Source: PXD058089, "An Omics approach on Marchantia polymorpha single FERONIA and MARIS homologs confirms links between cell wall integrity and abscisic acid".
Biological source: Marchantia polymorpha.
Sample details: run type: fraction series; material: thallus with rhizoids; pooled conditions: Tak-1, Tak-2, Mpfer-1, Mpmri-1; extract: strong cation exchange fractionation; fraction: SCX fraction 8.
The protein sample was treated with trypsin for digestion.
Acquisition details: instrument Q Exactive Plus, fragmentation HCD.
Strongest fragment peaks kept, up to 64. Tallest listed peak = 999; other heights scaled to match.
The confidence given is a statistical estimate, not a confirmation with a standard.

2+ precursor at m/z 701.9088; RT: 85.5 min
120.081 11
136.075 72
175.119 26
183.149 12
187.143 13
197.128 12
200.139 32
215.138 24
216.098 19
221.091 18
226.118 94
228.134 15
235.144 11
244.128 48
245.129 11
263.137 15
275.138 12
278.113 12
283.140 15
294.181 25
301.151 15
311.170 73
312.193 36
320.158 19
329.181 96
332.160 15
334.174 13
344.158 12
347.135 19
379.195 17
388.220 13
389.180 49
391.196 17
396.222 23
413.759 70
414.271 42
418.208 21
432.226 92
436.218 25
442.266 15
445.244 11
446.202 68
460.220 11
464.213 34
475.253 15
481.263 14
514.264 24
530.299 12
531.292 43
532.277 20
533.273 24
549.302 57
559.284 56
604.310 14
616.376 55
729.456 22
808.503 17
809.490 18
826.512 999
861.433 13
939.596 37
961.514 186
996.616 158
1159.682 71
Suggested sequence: GSVYGIPLGGTILR
Confidence in the match: 99%
Monoisotopic mass: 1401.7980 Da
Mass error: +3.6 ppm
Share of listed intensity explained: 69%
Cleavages seen: 7 of 13
Protein match: Proteasome subunit beta (AXG93_1772s1000, A0A176WGP5)
Protein positions: 125-138
Species: Marchantia polymorpha
Precursor neutral mass: 1401.803 Da
Order taken from the database: G1-V3, G9-L13
Peak annotations: 826.512 y8, 996.616 y10, 329.181 int(LGGT), 226.118 b3-18, 136.075 imm(Y), 1159.682 y11, 413.759 y8^2, 446.202 b5-18, 559.284 b6-18, 616.376 y6, 389.180 b4-18, 244.128 b3, 939.596 y9, 464.213 b5, 175.119 y1, 436.218 a5, 215.138 int(TI), 729.456 y7, 216.098 int(GGT), 320.158 int(VYG), 221.091 int(YG), 809.490 y8-17, 808.503 y8-18, 228.134 int(LGG), 263.137 int(VY), 334.174 int(YGI), 187.143 int(TI-28), 197.128 int(TI-18), 235.144 int(VY-28)